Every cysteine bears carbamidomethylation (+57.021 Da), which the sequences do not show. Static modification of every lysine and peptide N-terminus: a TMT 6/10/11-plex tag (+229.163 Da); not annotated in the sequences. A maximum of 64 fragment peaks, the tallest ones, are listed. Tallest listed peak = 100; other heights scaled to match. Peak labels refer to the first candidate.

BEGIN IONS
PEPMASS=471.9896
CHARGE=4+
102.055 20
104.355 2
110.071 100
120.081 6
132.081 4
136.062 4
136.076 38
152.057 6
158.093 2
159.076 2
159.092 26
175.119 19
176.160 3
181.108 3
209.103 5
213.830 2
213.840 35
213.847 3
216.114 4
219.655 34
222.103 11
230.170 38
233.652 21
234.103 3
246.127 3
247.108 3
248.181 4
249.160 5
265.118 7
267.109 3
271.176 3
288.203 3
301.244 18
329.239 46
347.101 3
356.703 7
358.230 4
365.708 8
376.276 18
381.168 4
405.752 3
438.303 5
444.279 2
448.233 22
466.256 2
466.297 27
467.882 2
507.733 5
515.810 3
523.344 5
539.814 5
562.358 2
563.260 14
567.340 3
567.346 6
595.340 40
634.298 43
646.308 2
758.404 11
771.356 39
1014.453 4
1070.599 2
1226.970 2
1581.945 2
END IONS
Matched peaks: imm E 102.055 | imm H 110.071 | imm Y 136.076 | y_1-17 158.093 | imm W 159.092 | y_1 175.119 | int. HA-28 181.108 | int. HA 209.103 | whole tag 230.170 | b_2(2+) 233.652 | int. HE 267.109 | y_2-17 271.176 | y_2 288.203 | a_1 301.244 | b_1 329.239 | int. ADC 347.101 | int. GWH 381.168 | a_2 438.303 | y_3 448.233 | b_2 466.297 | y_8(2+) 507.733 | y_4 563.260 | a_3 567.346 | b_3 595.340 | y_5 634.298 | b_4 758.404 | y_6 771.356 | y_8 1014.453
Peptide call: VHEYLGWHADCIR 0.99
Mods: only the fixed ones
Molecular formula: C82[13C]4H126N23[15N]O22S
Intensity explained: 73%
Bond coverage: 11 of 12
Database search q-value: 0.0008
Order not shown by the fragments: G6-W7

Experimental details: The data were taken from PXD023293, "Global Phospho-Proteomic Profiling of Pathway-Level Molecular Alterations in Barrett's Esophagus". The analysed material came from Homo sapiens. The sample: material: esophageal biopsy; multiplexed: Barrett's esophagus, paired adjacent normal and non-Barrett's control biopsies. Proteolytic enzyme: trypsin. The instrument used was Q Exactive HF-X. Fragments with a clear isotope pattern were recalculated as singly charged ions.